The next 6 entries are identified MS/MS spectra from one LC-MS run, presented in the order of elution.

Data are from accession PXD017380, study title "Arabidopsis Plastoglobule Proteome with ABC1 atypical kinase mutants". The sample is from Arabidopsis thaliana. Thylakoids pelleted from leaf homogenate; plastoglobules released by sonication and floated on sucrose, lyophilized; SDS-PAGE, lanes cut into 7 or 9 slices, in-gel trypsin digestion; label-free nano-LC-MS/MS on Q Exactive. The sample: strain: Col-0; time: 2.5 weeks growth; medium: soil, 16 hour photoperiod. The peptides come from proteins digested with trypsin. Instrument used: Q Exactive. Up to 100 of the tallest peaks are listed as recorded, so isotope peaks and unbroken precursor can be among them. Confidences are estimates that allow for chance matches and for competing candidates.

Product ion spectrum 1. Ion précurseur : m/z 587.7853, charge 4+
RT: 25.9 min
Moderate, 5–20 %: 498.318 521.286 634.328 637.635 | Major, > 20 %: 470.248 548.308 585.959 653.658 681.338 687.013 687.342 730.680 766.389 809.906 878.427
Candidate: GTMTTTHSYTGDQRLLDASHR (high, 90%)
Modified residues: none
Intensity explained: 91%
Backbone bonds with an ion: 8 of 20
Measured neutral mass: 2347.112 Da
Explained peaks: 470.25 (y4), 548.31 (y9++), 634.33 (y11++), 766.39 (y13++), 809.91 (y14++), 878.43 (y15++), 585.96 (y15+++), 687.01 (y18+++), 730.68 (y19+++), 681.34 (y6-NH3), 687.34 (y18+++ M+1)

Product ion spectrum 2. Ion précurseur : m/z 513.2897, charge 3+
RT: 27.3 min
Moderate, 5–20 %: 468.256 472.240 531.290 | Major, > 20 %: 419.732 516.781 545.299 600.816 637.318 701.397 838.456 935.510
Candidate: KTYLPPAAYWLSK (high, 90%)
Modified residues: none
Intensity explained: 43%
Backbone bonds with an ion: 3 of 12
Measured neutral mass: 1536.847 Da
Explained peaks: 838.46 (y7), 419.73 (y7++), 935.51 (y8), 468.26 (y8++), 516.78 (y9++)

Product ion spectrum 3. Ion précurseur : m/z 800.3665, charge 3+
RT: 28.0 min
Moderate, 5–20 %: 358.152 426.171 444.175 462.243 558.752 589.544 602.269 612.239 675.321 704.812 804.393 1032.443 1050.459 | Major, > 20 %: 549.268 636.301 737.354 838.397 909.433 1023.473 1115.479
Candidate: EANEWYKEPASANATTSSAESR (high, 90%)
Modified residues: none
Intensity explained: 78%
Backbone bonds with an ion: 8 of 21
Measured neutral mass: 2398.078 Da
Explained peaks: 549.27 (y5), 636.30 (y6), 737.35 (y7), 838.40 (y8), 909.43 (y9), 1023.47 (y10), 675.32 (y14++), 444.18 (b4), 1050.46 (b8), 426.17 (b4-H2O), 612.24 (b5-H2O), 1032.44 (b8-H2O)

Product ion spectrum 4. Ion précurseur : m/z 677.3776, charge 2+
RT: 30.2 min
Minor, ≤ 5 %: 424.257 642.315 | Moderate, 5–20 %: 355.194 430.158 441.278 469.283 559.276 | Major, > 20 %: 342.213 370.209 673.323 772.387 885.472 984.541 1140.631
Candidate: GGVGVVIVNGEEPK (high, 90%)
Modified residues: none
Intensity explained: 93%
Backbone bonds with an ion: 6 of 13
Measured neutral mass: 1352.741 Da
Explained peaks: 559.28 (y5), 673.32 (y6), 772.39 (y7), 885.47 (y8), 984.54 (y9), 1140.63 (y11), 370.21 (b5), 469.28 (b6), 342.21 (a5), 430.16 (int. NGEE)

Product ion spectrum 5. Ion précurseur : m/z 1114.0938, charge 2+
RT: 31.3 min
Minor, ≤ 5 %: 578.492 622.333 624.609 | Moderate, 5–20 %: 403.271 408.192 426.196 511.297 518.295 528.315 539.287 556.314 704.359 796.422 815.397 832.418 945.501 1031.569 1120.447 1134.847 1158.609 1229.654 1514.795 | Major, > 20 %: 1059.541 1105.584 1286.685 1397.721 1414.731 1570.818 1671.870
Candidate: AGISNLTGVQGAVNIQGEDQKK (very high, 99%)
Modified residues: none
Intensity explained: 90%
Backbone bonds with an ion: 12 of 21
Measured neutral mass: 2226.173 Da
Explained peaks: 403.27 (y3), 518.30 (y4), 704.36 (y6), 832.42 (y7), 945.50 (y8), 1059.54 (y9), 1158.61 (y10), 1229.65 (y11), 1286.69 (y12), 1414.73 (y13), 1570.82 (y15), 1671.87 (y16), 556.31 (b6), 815.40 (y7-NH3), 1397.72 (y13-NH3), 426.20 (b5-NH3), 539.29 (b6-NH3), 796.42 (b9-NH3), 528.32 (a6), 1105.58 (prec-NH3++)

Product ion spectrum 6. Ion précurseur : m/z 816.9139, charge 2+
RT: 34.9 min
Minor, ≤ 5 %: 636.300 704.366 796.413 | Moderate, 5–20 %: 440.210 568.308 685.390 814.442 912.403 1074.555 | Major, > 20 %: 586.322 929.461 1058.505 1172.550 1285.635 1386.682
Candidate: FVTLNEDEVPDINK (very high, 99%)
Modified residues: none
Intensity explained: 90%
Backbone bonds with an ion: 8 of 13
Measured neutral mass: 1631.813 Da
Explained peaks: 586.32 (y5), 685.39 (y6), 814.44 (y7), 929.46 (y8), 1058.51 (y9), 1172.55 (y10), 1285.64 (y11), 1386.68 (y12), 704.37 (b6), 568.31 (y5-H2O)